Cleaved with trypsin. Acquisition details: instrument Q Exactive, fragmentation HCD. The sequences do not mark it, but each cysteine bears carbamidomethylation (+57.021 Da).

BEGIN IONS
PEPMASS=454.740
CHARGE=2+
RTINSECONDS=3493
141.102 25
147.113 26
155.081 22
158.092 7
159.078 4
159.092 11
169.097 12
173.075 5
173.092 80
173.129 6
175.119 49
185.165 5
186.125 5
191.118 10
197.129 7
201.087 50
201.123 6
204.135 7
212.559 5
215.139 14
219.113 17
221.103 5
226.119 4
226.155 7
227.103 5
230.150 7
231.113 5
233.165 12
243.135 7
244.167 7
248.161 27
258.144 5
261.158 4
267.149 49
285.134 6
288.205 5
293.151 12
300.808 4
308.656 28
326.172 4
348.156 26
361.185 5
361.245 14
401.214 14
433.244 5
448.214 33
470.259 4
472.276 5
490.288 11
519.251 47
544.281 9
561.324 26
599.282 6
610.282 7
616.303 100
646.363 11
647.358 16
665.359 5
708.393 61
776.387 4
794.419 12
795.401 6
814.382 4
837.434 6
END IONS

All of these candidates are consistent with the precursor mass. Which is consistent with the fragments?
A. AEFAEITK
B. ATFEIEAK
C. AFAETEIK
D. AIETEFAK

A = AEFAEITK.

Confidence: 99%
Fragment matches: 147.113 [y1]; 173.092 [a2]; 201.087 [b2]; 230.150 [y2-H2O]; 248.161 [y2]; 348.156 [b3]; 361.245 [y3]; 472.276 [y4-H2O]; 490.288 [y4]; 561.324 [y5]; 708.393 [y6]; 837.434 [y7]